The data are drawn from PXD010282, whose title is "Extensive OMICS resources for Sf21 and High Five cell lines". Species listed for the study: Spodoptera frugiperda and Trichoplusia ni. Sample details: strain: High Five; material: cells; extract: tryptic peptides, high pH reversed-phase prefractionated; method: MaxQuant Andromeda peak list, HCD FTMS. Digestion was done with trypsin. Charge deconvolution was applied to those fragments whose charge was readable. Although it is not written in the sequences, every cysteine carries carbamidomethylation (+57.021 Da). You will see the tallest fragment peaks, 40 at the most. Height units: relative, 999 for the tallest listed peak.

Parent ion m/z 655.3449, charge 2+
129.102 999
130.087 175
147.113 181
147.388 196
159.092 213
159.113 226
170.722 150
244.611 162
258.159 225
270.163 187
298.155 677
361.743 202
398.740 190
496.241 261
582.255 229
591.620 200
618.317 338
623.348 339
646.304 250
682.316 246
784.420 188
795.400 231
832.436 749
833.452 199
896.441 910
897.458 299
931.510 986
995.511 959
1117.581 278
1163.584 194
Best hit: KWVTIGETTM(+15.99)K - 99%
Modified residues: oxidation on M10; Chemical formula: C58H96N14O18S; Theoretical neutral mass: 1308.6748 Da; Precursor error: +0.4 ppm; Matched intensity: 60%; Cleavages seen: 6 of 10; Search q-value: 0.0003; Measured neutral mass: 1308.675 Da; Residues whose order the peaks leave open: K1-W2, G6-E7, T8-M10
Ion assignments: 129.10 (y1-H2O+), 130.09 (y1-NH3+), 147.11 (y1+), 159.09 (immonium W), 298.16 (b2-NH3+), 496.24 (y4+), 623.35 (p-CH4SO++), 682.32 (y6+), 795.40 (y7+), 896.44 (y8+), 931.51 (y9-CH4SO+), 995.51 (y9+), 1163.58 (b10+)